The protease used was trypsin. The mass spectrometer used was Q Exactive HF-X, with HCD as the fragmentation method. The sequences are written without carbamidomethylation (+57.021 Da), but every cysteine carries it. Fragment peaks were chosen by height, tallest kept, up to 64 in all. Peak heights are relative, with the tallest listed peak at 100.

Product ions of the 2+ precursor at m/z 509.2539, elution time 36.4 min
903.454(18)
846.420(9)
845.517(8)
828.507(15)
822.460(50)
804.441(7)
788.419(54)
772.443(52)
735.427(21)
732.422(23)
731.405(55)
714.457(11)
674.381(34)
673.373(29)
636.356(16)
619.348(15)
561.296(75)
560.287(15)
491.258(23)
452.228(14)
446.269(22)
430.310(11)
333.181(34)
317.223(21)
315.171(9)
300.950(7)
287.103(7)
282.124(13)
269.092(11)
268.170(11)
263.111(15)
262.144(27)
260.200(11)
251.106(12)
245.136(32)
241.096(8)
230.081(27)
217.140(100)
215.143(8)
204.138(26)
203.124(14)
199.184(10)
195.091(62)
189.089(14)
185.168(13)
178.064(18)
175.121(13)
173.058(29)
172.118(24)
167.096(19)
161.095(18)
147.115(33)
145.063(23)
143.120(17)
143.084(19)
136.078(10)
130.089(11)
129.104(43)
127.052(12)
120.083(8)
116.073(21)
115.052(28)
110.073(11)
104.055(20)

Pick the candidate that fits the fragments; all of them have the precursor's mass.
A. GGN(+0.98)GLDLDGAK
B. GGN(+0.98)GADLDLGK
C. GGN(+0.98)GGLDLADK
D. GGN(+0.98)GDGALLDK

C
For the b and y ions, the match counts are 8 for A, 10 for B, 13 for C and 9 for D.

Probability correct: 99%
Marked peaks:
115.05 → b2
129.10 → y1-H2O
130.09 → y1-NH3
147.12 → y1
230.08 → b3
262.14 → y2
269.09 → b4-H2O
287.10 → b4
315.17 → y3-H2O
333.18 → y3
446.27 → y4
452.23 → y9 2+
561.30 → y5
674.38 → y6
731.41 → y7
788.42 → y8
903.45 → y9